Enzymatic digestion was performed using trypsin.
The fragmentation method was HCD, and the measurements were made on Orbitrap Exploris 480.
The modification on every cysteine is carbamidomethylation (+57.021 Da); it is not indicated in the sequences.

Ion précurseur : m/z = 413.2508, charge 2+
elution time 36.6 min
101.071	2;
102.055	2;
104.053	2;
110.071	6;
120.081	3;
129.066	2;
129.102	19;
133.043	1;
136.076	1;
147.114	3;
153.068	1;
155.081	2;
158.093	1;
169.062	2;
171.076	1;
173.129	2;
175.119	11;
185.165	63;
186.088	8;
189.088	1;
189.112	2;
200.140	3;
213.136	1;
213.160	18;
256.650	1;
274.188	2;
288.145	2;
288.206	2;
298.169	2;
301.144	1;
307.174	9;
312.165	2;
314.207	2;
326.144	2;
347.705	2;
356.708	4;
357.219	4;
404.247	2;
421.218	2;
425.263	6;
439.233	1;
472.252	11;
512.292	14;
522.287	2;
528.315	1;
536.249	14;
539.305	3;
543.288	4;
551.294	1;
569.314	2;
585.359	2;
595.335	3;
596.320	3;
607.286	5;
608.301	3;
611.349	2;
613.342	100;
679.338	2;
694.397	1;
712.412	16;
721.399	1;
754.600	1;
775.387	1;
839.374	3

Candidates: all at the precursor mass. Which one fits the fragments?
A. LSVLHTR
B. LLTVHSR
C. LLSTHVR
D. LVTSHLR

D fits best.

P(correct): 99%
Fragment ions: 175.12 [y1 +R], 288.21 [y2 +L], 425.26 [y3 +H], 512.29 [y4 +S], 256.65 [y4++], 613.34 [y5 +T], 307.17 [y5++], 712.41 [y6 +V], 356.71 [y6++], 213.16 [b2 +LV], 314.21 [b3 +T], 158.09 [y1-NH3], 595.34 [y5-H2O], 596.32 [y5-NH3], 298.17 [y5-H2O++], 694.40 [y6-H2O], 347.71 [y6-H2O++], 185.17 [a2], 404.25 [prec-H2O++], 171.08 [int TS-H2O], 189.09 [int TS], 326.14 [int TSH], 110.07 [imm H]